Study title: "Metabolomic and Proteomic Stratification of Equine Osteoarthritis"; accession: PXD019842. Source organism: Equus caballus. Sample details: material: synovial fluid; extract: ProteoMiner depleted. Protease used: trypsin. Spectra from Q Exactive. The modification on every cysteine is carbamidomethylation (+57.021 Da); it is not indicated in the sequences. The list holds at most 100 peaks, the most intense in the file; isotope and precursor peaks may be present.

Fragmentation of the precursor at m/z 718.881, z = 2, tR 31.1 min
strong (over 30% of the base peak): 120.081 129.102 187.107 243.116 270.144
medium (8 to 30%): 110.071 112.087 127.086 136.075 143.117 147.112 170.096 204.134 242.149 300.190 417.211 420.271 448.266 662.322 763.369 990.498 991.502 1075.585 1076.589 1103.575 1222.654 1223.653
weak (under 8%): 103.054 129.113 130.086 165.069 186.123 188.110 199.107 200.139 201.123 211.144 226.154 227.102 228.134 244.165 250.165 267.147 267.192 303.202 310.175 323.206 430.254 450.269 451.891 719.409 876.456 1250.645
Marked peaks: 187.107 y2; 662.322 b5; 763.369 b6; 876.456 b7; 990.498 b8; 1103.575 b9; 1250.645 b10; 1075.585 a9; 1222.654 a10; 112.087 imm R-17; 120.081 imm F; 129.113 imm R; 136.075 imm Y; 188.110 y2 isotope; 991.502 b8 isotope; 1076.589 a9 isotope; 1223.653 a10 isotope
Putative peptide: NYRIDTINLFPA
Certainty: almost certain, 99%
Could also be: none close
Calculated monoisotopic mass: 1435.7460 Da; Share of listed intensity explained: 47%; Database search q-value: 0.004; Protein's organism: Equus caballus; Peptide ends: one end was not made by the enzyme